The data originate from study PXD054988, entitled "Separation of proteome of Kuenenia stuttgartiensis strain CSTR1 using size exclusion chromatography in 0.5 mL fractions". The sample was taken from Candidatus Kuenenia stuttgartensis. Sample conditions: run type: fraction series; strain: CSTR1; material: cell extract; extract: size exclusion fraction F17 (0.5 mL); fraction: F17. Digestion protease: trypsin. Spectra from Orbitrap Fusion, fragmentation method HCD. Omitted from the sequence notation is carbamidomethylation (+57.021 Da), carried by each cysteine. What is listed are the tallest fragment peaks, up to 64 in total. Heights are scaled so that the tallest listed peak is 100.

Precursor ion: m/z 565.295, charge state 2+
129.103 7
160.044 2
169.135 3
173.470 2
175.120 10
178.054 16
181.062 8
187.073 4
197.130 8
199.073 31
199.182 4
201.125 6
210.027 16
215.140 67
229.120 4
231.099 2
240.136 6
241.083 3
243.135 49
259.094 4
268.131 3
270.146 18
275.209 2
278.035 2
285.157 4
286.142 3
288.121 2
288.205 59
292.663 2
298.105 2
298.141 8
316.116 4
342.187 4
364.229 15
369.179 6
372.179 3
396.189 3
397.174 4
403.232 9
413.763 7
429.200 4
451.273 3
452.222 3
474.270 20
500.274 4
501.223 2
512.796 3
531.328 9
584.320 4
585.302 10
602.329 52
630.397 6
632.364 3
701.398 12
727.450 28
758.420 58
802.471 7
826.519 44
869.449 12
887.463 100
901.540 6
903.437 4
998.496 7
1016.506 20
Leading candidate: LEEGVQADLR
Conf.: 99%
Elemental formula: C47H80N14O18
Share of listed intensity explained: 65%
From protein: DNA polymerase beta (polX, Q1Q353)
Measured neutral mass: 1128.575 Da
Order not fixed by the main ion series: none
Fragment assignments:
887.463 y8
215.140 a2
288.205 y2
758.420 y7
602.329 y5
243.135 b2
474.270 y4
1016.506 y9
701.398 y6
869.449 y8-H2O
585.302 y5-NH3
175.120 y1
403.232 y3
998.496 y9-H2O
201.125 internal DL-CO
429.200 b4
187.073 internal EG
285.157 internal GVQ
259.094 internal EE
316.116 internal EEG
584.320 y5-H2O
229.120 internal DL
372.179 b3
241.083 internal EE-H2O
268.131 internal EGV-H2O
286.142 internal EGV
231.099 internal EE-CO
292.663 y5-H2O++
298.105 internal EEG-H2O